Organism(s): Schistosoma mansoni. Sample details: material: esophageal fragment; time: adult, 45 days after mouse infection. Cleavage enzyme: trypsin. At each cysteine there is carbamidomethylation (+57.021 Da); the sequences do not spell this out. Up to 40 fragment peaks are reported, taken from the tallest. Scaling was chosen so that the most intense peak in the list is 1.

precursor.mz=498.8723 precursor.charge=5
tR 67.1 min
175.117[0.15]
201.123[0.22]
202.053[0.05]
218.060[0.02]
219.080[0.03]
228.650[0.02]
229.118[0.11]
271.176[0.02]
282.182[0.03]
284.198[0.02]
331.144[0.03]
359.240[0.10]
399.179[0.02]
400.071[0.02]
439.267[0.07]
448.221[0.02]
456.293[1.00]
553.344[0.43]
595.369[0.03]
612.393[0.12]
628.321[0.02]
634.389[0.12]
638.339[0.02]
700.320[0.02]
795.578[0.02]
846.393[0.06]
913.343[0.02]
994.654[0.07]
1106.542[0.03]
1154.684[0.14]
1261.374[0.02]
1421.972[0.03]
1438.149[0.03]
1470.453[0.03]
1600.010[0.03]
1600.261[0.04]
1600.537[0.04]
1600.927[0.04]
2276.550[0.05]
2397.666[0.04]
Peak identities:
- 175.117: y1
- 359.240: y3
- 456.293: y4
- 228.650: y4²⁺
- 553.344: y5
- 219.080: b2
- 448.221: b4
- 846.393: b7
- 1106.542: b9
- 271.176: y2-NH3
- 439.267: y4-NH3
- 201.123: int(DL-CO)
- 229.118: int(DL)
- 282.182: int(PAL)
- 399.179: int(FNH)
Potential peptides: {"AM(+15.99)TKFNHFLGKFDLTGIPPALR": "high"}
Chemical formula: C116H180N30O29S
Theoretical neutral mass: 2489.3253 Da
Bond coverage: 8 of 21
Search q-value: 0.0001
Protein match: Putative heat shock protein 70 (Hsp70) (G4V910)
Residues: 466-487
Species: Schistosoma mansoni
Order taken from the database: A1-M2, T3-K4, F5-H7, F8-L9, G10-I17, A20-L21